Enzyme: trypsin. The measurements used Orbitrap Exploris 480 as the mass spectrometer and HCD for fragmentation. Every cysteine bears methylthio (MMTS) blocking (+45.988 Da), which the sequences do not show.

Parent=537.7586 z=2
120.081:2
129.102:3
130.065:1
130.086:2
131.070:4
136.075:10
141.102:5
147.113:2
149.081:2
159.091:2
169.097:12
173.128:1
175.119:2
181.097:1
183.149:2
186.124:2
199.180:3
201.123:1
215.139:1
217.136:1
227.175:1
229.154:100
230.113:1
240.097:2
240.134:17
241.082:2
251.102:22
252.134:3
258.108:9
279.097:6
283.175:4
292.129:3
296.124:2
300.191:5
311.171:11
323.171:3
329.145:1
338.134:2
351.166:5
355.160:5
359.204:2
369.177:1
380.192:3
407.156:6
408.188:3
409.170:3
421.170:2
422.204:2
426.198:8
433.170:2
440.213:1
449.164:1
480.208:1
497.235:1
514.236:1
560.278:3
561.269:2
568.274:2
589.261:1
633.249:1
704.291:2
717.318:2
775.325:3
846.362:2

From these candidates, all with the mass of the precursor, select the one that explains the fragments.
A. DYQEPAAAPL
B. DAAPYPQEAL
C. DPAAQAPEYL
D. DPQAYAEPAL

Answer: A
b and y ions matched to peaks: 8 for A, 2 for B, 1 for C and 2 for D.

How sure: almost certain, 98%
Ions assigned:
  136.075 Imm-Y
  141.102 PA-CO internal
  169.097 PA internal
  229.154 y2
  230.113 QE-CO internal
  240.097 QE-H2O internal
  240.134 PAA internal
  251.102 a2
  258.108 QE internal
  279.097 b2
  292.129 YQ internal
  300.191 y3
  311.171 PAAA internal
  355.160 QEP internal
  369.177 EPAA internal
  407.156 b3
  421.170 YQE internal
  426.198 QEPA internal
  633.249 b5
  704.291 b6
  775.325 b7
  846.362 b8